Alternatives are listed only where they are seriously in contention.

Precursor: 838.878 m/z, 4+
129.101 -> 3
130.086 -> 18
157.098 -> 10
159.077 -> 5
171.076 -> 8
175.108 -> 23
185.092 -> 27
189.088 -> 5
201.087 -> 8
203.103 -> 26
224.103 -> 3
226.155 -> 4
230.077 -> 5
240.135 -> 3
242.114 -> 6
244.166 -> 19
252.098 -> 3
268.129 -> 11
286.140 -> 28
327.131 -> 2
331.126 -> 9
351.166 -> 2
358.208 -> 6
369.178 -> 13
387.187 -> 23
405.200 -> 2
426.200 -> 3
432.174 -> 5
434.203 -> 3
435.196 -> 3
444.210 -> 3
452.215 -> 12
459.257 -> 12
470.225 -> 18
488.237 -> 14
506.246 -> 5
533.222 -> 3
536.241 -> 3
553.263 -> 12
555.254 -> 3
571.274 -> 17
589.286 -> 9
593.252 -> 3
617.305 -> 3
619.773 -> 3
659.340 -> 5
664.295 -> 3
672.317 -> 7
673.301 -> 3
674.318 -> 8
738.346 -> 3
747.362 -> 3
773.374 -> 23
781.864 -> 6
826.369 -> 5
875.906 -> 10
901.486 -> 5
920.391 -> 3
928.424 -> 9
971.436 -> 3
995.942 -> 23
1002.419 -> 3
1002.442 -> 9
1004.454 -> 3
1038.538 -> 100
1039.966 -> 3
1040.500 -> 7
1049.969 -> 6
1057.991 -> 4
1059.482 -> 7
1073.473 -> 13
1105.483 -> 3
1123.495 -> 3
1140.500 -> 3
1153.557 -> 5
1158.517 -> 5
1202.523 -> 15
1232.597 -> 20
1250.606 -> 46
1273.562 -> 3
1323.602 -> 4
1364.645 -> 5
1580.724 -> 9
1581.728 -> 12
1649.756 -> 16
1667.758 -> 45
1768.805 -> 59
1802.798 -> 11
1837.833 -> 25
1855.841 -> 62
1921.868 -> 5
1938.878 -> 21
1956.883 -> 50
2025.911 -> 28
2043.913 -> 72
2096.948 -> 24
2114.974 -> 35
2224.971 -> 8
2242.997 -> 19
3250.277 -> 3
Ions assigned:
y1-18 129.101
y1-17 130.086
int AS 159.077
int ST-18 171.076
a2 175.108
b2-18 185.092
int ST 189.088
int AE 201.087
b2 203.103
y2-18 226.155
int ND 230.077
y2 244.166
b3-18 286.140
int NPN(+0.98) 327.131
int TND 331.126
y3 358.208
y7^2 387.187
b4 405.200
int TTND 432.174
y4 459.257
b5-18 488.237
b5 506.246
y5-17 571.274
b6-18 589.286
y11-17^2 617.305
y6 659.340
y12-17^2 674.318
y13-18^2 738.346
y13^2 747.362
y7 773.374
y14-18^2 781.864
y16-18^2 875.906
y8 901.486
y17^2 928.424
y9 1038.538
y20^2 1057.991
y10 1153.557
y11-18 1232.597
y11 1250.606
y12 1364.645
y14 1580.724
y14 iso1 1581.728
y15-18 1649.756
y15 1667.758
y16 1768.805
y17-18 1837.833
y17 1855.841
y18-18 1938.878
y18 1956.883
y19-18 2025.911
y19 2043.913
y20-18 2096.948
y20 2114.974
Candidate: TTTTTTTTNDAEASTSTSSENPN(+0.98)HKNAETNPK
Certainty: confident, 98%
Elemental formula: C132H214N40O62 | Calculated mass: 3351.4822 Da | Intensity explained: 77% | Measured neutral mass: 3351.483 Da | Residues whose order the peaks leave open: T6-E12, A27-E28, P31-K32

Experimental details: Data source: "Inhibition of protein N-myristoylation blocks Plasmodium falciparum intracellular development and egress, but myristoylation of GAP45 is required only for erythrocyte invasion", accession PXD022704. Biological source: Plasmodium falciparum 3D7. Experimental condition: strain: 3D7; material: schizont-stage parasites (saponin-lysed infected erythrocytes); treatment: vehicle (DMSO); time: 11 hours labelling, 34 to 45 hours post-invasion; medium: RPMI 1640 with Albumax II; extract: YnMyr-labelled proteins, neutravidin enriched. The peptides come from proteins digested with trypsin. Instrument = Q Exactive.